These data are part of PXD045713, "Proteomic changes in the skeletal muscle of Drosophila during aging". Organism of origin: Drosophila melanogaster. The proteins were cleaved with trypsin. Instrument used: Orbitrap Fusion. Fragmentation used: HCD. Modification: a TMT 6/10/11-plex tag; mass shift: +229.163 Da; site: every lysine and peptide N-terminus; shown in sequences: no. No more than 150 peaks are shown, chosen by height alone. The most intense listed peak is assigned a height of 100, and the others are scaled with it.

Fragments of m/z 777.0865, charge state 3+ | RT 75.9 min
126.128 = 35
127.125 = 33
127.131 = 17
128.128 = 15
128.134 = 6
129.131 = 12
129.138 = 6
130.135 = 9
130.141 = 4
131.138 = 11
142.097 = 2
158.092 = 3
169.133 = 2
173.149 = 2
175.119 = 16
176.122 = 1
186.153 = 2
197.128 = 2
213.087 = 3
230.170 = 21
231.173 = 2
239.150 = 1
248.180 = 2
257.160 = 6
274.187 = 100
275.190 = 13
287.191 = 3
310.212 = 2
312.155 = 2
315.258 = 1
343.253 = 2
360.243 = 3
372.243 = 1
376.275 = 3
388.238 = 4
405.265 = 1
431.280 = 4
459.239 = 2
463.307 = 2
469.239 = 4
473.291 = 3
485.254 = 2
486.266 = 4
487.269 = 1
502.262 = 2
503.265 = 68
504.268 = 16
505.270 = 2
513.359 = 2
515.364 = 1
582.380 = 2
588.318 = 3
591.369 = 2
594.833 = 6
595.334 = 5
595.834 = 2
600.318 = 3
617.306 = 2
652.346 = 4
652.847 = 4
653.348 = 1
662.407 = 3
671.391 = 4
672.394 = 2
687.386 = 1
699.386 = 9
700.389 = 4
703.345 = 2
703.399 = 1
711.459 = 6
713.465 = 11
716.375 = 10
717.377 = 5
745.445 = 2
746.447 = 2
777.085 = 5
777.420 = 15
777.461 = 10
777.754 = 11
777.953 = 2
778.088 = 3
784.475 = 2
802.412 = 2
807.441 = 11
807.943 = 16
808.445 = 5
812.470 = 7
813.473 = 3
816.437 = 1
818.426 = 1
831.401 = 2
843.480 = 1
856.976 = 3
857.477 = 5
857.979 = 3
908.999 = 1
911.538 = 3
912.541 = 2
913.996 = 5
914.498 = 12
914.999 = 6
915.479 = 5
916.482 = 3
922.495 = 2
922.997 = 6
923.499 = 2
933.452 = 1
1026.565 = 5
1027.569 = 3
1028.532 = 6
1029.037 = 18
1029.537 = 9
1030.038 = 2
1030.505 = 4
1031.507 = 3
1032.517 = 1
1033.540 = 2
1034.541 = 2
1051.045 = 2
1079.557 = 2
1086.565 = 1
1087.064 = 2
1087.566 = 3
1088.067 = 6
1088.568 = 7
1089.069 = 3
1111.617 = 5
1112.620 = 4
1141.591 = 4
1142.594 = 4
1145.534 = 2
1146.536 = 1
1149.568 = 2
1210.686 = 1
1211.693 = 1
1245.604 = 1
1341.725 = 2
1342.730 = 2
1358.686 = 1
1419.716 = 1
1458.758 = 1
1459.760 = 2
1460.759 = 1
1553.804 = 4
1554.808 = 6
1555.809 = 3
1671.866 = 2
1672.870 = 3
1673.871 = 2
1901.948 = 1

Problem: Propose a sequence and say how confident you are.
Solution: GTDPVLVDDKDVMPDVR
Posterior probability: 0.99

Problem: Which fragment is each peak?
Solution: 126.13 is reporter ion, 127.13 is reporter ion, 127.13 is reporter ion, 128.13 is reporter ion, 128.13 is reporter ion, 129.13 is reporter ion, 129.14 is reporter ion, 130.14 is reporter ion, 130.14 is reporter ion, 131.14 is reporter ion, 158.09 is y1-NH3, 169.13 is internal PV-CO, 175.12 is y1, 176.12 is y1 isotope, 197.13 is internal PV, 213.09 is internal DP, 230.17 is whole tag, 231.17 is whole tag isotope, 257.16 is y2-NH3, 274.19 is y2, 275.19 is y2 isotope, 287.19 is b1, 310.21 is internal PVL, 312.16 is internal DPV, 360.24 is a2, 388.24 is b2, 469.24 is y4-NH3, 473.29 is internal DK, 485.25 is b3-H2O, 486.27 is y4, 487.27 is y4 isotope, 503.27 is b3, 504.27 is b3 isotope, 505.27 is b3 2nd isotope, 588.32 is internal DDK, 594.83 is y8²⁺, 595.33 is y8²⁺ isotope, 595.83 is y8²⁺ 2nd isotope, 600.32 is b4, 617.31 is y5, 652.35 is y9²⁺, 652.85 is y9²⁺ isotope, 653.35 is y9²⁺ 2nd isotope, 671.39 is a5, 672.39 is a5 isotope, 687.39 is internal VDDK, 699.39 is b5, 700.39 is b5 isotope, 703.35 is internal DDKD, 703.40 is internal KDVM, 716.38 is y6, 717.38 is y6 isotope, 777.09 is precursor³⁺, 784.48 is a6, 807.44 is b11²⁺, 807.94 is b11²⁺ isotope, 808.45 is b11²⁺ 2nd isotope, 812.47 is b6, 813.47 is b6 isotope, 831.40 is y7, 856.98 is b12²⁺, 857.48 is b12²⁺ isotope, 857.98 is b12²⁺ 2nd isotope, 911.54 is b7, 912.54 is b7 isotope, 914.00 is y14²⁺, 922.50 is b13²⁺, 1026.57 is b8, 1027.57 is b8 isotope, 1028.53 is b15²⁺, 1141.59 is b9, 1142.59 is b9 isotope

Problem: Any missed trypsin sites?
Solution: 1 (after K10).

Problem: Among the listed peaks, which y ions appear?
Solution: y1, y2, y4, y5, y6, y7, y8, y9 and y14.